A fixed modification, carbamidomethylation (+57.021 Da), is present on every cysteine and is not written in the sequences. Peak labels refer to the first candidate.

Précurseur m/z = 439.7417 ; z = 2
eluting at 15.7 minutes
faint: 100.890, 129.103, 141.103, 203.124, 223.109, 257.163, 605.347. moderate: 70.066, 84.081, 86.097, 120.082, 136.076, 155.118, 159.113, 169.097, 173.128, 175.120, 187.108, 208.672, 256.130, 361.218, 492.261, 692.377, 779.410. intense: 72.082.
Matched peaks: 72.082 immonium V, 492.261 y(4), 159.113 a(2), 692.377 y(6), 86.097 immonium L/I, 779.410 y(7), 361.218 y(3), 187.108 b(2), 175.120 y(1), 256.130 b(3)-H2O, 169.097 b(2)-H2O, 605.347 y(5), 257.163 y(2)-NH3
Proposed peptide: VSSIMSVR
Conf.: confident
Modified residues: none
Molecular formula: C36H67N11O12S
Theoretical neutral mass: 877.4691 Da
Share of listed intensity explained: 80%
Cleavages seen: 6 of 7
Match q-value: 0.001
Protein's organism: Homo sapiens
Neutral mass: 877.469 Da
Order taken from the database: S6-V7

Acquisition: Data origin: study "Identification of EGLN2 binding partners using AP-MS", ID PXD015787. The sample is from Homo sapiens. Conditions of this sample: material: cell lysate GST pull-down; extract: GST affinity purification, tryptic peptides. Digestion of the proteins employed trypsin. Acquisition: HCD on Q Exactive.